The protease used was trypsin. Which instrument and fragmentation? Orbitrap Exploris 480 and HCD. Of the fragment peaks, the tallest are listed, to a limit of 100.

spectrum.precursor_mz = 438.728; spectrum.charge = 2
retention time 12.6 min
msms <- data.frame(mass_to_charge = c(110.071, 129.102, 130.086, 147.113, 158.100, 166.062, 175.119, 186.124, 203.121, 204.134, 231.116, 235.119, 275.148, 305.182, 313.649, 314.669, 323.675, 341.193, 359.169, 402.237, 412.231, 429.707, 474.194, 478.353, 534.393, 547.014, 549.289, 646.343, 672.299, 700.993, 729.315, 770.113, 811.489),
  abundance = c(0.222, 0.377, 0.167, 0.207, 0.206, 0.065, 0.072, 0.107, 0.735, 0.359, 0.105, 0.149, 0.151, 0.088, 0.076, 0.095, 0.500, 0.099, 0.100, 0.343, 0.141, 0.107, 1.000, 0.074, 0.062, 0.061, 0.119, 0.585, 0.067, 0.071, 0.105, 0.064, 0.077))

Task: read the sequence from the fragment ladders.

Charge 2+ and m/z 438.728 put the neutral mass of the precursor at 875.441 Da.

Reading the y ions from the C-terminus, with water plus a proton (19.018) as the start:
y1 147.113: +128.095 = K
y2 204.134: +57.021 = G
y3 341.193: +137.059 = H
y4 412.231: +71.038 = A
y5 549.289: +137.058 = H
y6 646.343: +97.054 = P
Step from the final y ion to the whole peptide (MH+): 230.11 = perhaps E + T, or M + V (order unknown)

The steps fix [gap 230.11]PHAHGK, where a mass stands for residues that they leave open.

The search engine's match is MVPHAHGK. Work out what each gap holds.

The gap of 230.11 is MV, calculated 230.109.
Peptide mass: 875.444 Da (calculated).

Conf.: high, 99%
Fragment ions: {"y1": 147.113, "y2": 204.134, "y3": 341.193, "y4": 412.231, "y5": 549.289, "y5++": 275.148, "y6": 646.343, "y6++": 323.675, "b2": 231.116, "y1-H2O": 129.102, "y1-NH3": 130.086, "y2-H2O": 186.124, "a2": 203.121, "int. PH": 235.119, "immonium H": 110.071}
Probably co-isolated: SRDDPTGK/2 at m/z 438.21, with y3 305.182, b3 359.169, y4 402.237, b4 474.194, b6 672.299, b7 729.315